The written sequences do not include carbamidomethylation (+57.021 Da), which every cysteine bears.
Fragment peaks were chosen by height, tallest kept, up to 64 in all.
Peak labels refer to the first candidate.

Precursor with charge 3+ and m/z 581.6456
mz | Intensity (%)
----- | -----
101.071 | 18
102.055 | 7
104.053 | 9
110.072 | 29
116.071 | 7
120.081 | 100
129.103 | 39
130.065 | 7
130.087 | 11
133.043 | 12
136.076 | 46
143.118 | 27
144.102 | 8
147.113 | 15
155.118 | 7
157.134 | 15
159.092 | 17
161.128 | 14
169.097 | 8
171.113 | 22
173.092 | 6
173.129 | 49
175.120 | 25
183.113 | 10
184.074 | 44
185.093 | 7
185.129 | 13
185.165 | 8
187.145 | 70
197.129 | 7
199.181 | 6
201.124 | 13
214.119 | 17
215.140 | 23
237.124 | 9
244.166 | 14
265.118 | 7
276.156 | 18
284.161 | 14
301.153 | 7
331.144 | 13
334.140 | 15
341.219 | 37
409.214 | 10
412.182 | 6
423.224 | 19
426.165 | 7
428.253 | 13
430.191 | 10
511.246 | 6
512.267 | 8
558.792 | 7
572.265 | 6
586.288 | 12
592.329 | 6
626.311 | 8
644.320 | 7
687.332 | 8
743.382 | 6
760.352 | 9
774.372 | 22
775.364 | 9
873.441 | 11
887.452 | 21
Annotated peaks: nothing assigned
Leading candidate: not identified

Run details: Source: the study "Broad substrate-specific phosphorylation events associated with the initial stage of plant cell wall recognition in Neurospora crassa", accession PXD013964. The sample was obtained from Neurospora crassa. The sample: strain: FGSC 2489; genotype: wild type; medium: Vogel's salts, pre-grown on 2% sucrose; treatment: D-galacturonic acid + L-rhamnose; dose: 1 mM each; time: 2 minute. Cleavage enzyme: trypsin. Recorded on Q Exactive.